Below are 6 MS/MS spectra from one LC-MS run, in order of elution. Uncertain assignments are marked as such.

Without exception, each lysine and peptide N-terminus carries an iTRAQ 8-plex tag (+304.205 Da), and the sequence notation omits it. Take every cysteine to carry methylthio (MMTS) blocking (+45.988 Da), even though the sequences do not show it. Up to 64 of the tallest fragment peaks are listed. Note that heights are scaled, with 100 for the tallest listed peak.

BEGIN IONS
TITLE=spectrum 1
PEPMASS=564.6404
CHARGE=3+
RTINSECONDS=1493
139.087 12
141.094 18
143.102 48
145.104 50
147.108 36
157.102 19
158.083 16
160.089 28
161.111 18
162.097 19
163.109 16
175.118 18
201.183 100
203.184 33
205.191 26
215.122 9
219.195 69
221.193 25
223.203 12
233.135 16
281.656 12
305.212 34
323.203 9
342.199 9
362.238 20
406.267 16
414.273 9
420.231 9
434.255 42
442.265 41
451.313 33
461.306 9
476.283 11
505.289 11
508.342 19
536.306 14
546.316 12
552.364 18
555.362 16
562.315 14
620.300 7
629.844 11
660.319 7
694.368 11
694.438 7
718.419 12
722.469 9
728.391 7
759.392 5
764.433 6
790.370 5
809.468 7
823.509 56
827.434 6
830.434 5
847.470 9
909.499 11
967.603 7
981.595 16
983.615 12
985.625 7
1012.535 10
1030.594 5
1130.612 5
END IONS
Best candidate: EAGPSVAVDSSGRR - 25%
Neutral mass: 1690.899 Da
Fragment matches:
* 175.118 = y1
* 281.656 = y5(2+)
* 305.212 = tag ion
* 406.267 = a1
* 434.255 = b1
* 505.289 = b2
* 562.315 = b3
* 660.319 = y6-17
* 728.391 = b5-18
* 759.392 = b13(2+)
* 1130.612 = b9

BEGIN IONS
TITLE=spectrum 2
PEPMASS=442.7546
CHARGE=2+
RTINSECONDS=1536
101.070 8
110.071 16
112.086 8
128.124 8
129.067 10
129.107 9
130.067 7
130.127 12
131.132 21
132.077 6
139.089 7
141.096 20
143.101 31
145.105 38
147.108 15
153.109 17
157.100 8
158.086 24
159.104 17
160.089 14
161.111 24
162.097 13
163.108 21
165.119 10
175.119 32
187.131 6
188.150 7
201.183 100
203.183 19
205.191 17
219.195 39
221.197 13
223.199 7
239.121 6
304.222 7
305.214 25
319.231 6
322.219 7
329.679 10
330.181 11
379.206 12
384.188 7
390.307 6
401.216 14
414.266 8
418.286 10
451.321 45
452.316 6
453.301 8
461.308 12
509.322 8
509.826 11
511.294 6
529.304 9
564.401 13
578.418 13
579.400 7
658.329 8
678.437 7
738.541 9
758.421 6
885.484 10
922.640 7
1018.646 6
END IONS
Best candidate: unknown
Neutral mass: 883.495 Da

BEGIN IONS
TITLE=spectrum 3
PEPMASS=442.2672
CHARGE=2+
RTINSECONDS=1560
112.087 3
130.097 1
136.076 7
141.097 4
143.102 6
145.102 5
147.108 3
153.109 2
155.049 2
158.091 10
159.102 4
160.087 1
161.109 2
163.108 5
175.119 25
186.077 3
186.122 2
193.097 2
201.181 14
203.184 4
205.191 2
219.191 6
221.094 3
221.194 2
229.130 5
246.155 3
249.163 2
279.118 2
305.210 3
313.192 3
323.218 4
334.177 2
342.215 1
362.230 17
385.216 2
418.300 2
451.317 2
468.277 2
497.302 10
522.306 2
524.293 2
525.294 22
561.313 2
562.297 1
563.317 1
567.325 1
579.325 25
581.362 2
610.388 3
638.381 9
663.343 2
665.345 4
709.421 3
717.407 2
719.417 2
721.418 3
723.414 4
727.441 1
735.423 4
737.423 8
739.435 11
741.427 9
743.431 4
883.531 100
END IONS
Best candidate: not identified
Neutral mass: 882.520 Da

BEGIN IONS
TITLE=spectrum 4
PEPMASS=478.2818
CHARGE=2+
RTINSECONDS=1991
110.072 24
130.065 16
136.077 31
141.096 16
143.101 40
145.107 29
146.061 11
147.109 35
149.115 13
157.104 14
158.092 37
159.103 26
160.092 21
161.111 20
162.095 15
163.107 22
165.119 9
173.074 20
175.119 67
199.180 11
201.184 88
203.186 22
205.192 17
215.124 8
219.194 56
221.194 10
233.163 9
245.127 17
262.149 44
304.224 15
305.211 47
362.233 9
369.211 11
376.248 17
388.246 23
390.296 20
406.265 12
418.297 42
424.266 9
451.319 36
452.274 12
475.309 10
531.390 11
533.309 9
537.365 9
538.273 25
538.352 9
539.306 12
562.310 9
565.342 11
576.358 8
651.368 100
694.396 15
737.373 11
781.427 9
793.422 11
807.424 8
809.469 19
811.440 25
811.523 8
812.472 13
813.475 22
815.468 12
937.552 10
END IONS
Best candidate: not identified
Neutral mass: 954.549 Da

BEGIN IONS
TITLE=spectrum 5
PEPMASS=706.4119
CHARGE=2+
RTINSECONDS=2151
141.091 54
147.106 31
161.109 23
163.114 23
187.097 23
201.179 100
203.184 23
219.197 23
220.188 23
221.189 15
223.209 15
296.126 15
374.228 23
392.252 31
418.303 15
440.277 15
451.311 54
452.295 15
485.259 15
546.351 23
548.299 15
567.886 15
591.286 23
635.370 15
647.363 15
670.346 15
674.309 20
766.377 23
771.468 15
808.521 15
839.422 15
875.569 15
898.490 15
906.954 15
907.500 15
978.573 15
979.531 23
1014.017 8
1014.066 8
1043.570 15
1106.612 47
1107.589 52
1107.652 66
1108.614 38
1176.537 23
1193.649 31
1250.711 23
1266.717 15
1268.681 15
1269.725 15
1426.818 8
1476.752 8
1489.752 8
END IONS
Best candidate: no reliable match
Neutral mass: 1410.809 Da

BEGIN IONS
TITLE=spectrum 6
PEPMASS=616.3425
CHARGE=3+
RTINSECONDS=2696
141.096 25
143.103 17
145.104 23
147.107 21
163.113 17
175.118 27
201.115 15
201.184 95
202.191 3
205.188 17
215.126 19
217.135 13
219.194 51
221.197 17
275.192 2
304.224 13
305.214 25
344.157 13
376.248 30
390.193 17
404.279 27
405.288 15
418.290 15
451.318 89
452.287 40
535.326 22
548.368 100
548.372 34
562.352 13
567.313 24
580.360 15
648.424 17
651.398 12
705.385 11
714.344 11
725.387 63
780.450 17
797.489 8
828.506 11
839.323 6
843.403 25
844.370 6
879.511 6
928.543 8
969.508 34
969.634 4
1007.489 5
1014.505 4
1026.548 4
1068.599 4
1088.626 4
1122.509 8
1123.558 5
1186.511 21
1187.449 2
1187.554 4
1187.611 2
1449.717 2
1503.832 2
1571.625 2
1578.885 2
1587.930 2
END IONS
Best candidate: none found
Neutral mass: 1846.006 Da

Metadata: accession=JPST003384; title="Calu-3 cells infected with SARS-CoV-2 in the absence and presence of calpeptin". Sample from Homo sapiens. Sample details: strain: Calu-3; material: cells. The protein sample was treated with trypsin for digestion. The instrument was TripleTOF 5600.